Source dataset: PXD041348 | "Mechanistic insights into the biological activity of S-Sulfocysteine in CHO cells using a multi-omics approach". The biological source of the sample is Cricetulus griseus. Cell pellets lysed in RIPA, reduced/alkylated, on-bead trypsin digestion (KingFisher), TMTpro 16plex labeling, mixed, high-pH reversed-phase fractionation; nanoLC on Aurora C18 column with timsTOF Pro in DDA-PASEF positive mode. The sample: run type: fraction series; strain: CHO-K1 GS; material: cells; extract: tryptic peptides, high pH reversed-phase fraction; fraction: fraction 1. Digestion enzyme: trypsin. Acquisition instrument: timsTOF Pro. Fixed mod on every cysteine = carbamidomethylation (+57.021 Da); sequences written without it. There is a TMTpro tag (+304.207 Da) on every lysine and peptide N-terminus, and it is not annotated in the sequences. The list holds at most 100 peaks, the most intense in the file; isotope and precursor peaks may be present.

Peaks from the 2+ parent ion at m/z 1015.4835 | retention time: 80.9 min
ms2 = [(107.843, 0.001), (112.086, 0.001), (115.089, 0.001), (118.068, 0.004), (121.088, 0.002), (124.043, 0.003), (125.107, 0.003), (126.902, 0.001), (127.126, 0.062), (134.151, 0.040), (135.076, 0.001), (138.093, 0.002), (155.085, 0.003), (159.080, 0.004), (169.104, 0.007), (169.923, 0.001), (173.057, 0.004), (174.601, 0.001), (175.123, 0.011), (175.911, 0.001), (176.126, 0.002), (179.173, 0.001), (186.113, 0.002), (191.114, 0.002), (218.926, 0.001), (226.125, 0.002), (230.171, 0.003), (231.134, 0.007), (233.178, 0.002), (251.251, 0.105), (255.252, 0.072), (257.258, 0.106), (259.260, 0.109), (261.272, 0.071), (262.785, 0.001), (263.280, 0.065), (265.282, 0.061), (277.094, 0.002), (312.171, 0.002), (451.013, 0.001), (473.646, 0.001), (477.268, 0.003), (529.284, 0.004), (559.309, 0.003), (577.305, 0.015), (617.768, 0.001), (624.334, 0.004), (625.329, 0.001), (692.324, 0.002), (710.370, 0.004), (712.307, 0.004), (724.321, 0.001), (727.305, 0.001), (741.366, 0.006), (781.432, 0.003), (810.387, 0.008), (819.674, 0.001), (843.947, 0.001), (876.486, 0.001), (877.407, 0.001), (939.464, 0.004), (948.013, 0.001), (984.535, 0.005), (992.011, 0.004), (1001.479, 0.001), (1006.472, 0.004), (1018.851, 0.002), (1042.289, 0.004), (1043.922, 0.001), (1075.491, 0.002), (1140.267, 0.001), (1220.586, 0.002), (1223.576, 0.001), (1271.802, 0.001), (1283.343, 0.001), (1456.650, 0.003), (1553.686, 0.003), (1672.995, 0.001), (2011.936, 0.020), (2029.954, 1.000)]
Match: GDFGEGASQGQDSPAFR (60%)
Marked peaks: 577.305 -> y(5), 692.324 -> y(6), 877.407 -> y(8), 1220.586 -> y(12), 1553.686 -> y(15), 477.268 -> b(2), 624.334 -> b(3), 810.387 -> b(5), 559.309 -> y(5)-18, 1075.491 -> y(10)-17, 1006.472 -> prec-18^2+, 2029.954 -> prec, 112.086 -> R-17 immonium, 127.126 -> reporter ion, 134.151 -> reporter ion